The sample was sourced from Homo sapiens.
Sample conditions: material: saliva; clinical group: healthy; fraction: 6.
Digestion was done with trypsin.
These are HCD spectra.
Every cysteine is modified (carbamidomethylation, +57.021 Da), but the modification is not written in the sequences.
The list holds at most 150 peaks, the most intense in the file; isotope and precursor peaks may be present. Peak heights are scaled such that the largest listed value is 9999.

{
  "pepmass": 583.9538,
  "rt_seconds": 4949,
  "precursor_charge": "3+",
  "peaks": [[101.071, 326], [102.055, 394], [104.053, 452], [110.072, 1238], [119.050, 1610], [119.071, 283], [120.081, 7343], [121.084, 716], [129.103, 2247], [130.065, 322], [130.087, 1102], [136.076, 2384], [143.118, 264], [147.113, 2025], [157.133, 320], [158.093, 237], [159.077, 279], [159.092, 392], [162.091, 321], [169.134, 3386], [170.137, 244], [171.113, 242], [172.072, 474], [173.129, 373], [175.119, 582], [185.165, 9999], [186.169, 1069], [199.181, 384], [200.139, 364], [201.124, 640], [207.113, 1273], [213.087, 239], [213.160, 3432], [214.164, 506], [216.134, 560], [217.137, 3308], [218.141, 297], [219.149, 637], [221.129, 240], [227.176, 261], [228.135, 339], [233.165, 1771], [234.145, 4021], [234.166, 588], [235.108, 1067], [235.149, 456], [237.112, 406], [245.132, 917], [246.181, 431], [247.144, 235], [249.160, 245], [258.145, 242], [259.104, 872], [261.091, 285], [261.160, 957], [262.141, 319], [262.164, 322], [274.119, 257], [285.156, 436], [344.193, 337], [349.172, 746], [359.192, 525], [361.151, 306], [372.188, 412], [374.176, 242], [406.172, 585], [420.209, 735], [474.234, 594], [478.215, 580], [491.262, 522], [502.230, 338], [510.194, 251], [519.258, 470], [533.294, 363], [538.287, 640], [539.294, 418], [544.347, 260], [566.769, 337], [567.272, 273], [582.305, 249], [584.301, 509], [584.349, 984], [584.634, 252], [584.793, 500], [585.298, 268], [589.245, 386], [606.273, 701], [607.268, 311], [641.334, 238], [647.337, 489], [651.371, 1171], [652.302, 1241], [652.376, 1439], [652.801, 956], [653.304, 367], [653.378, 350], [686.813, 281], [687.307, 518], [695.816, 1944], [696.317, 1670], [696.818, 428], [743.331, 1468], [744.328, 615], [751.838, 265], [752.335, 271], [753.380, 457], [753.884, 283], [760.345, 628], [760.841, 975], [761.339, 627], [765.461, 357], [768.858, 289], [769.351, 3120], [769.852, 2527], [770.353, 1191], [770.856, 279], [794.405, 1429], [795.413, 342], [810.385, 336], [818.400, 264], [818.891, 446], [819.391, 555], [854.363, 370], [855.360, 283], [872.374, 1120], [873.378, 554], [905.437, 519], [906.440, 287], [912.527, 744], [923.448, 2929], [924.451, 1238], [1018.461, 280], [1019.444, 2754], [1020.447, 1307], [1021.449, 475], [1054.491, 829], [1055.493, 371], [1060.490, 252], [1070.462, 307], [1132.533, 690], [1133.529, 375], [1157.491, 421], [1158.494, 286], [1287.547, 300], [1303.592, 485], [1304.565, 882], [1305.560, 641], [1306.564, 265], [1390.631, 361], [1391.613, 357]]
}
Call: IVFSGNLFQ(deam)HQEDSK (prob. 99%)
PTMs: deamidation on Q9
Formula: C78H116N20O26
Source protein: Protein Niban 2 (NIBAN2, Q96TA1)
Species: Homo sapiens
Measured neutral mass: 1748.840 Da
Order taken from the database: G5-N6
Matched peaks: a2 = 185.165, imm(F) = 120.081, y2 = 234.145, b2 = 213.160, y13++ = 769.351, y8 = 1019.444, y13++ M+1 = 769.852, y1-H2O = 129.103, y1 = 147.113, y12++ = 695.816, LF-CO internal = 233.165, y12++ M+1 = 696.317, y6 = 743.331, y8 M+1 = 1020.447, FS-CO internal = 207.113, y11++ = 652.302, imm(H) = 110.072, y13++ M+2 = 770.353, y7 = 872.374, y1-NH3 = 130.087, a2 M+1 = 186.169, FS internal = 235.108, y13-NH3++ = 760.841, LF internal = 261.160, y11++ M+1 = 652.801, SGN internal = 259.104, y3 = 349.172, imm(F) M+1 = 121.084, y5 = 606.273, y9 = 1132.533, VF-CO internal = 219.149, y13-H2O++ = 760.345, y13-NH3++ M+1 = 761.339, y6 M+1 = 744.328, LF-CO internal M+1 = 234.166, FSGN internal = 406.172, y4 = 478.215, y2-H2O = 216.134, y14++ M+1 = 819.391, y7 M+1 = 873.378, y12-NH3++ = 687.307, b2 M+1 = 214.164, y11 = 1303.592, y8 M+2 = 1021.449, GN internal = 172.072, y2 M+1 = 235.149, y14++ = 818.891, GNL internal = 285.156, y12++ M+2 = 696.818, SGNL internal = 372.188, imm(E) = 102.055, y5-NH3 = 589.245, y9 M+1 = 1133.529, y7-H2O = 854.363, y11++ M+2 = 653.304, NL-CO internal = 200.139, y12 = 1390.631, NL internal = 228.135, y9++ = 566.769, imm(Q) = 101.071, LF internal M+1 = 262.164, y7-H2O M+1 = 855.360, y12-H2O++ = 686.813, y13++ M+3 = 770.856, y9++ M+1 = 567.272, HQED internal = 510.194, VF internal = 247.144